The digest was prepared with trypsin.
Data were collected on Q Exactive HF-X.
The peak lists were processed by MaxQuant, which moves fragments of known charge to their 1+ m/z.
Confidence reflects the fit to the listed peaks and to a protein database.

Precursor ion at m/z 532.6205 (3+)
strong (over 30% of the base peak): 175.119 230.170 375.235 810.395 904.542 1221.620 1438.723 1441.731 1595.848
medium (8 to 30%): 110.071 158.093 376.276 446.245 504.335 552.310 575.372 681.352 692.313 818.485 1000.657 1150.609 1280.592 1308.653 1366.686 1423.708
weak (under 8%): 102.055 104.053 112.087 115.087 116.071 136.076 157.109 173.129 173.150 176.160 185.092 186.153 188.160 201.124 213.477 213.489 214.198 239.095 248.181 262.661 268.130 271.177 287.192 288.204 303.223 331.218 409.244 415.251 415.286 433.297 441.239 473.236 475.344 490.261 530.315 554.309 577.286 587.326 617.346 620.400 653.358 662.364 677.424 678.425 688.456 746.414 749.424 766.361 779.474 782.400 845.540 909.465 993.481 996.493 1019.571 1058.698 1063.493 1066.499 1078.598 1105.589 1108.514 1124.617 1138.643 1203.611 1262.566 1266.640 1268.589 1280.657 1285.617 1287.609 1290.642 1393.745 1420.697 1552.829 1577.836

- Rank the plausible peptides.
  1. (tmt)-TDMDGK(tmt)DSIR | secure

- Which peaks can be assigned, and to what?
  1595.85 prec+, 904.54 y6+, 375.24 y3+, 175.12 y1+, 1221.62 b7+, 230.17 tag ion, 446.25 b2+, 1150.61 y8+, 692.31 b4+, 1308.65 b8+, 158.09 y1-NH3+, 530.32 internal DGK(tmt), 1280.66 a8+, 1290.64 b8-H2O+, 331.22 b1+, 577.29 b3+, 112.09 R-NH3 immonium, 104.05 M immonium, 288.20 y2+, 1203.61 b7-H2O+, 490.26 y4+, 1019.57 y7+, 303.22 a1+, 271.18 y2-NH3+, 473.24 y4-NH3+, 617.35 internal GK(tmt)DS, 157.11 y1-H2O+

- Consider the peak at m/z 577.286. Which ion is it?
  The peak at m/z 577.286 is b3+: the first 3 residues (TDM), charge 1+.

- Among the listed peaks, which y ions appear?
  y1, y2, y3, y4, y6, y7 and y8.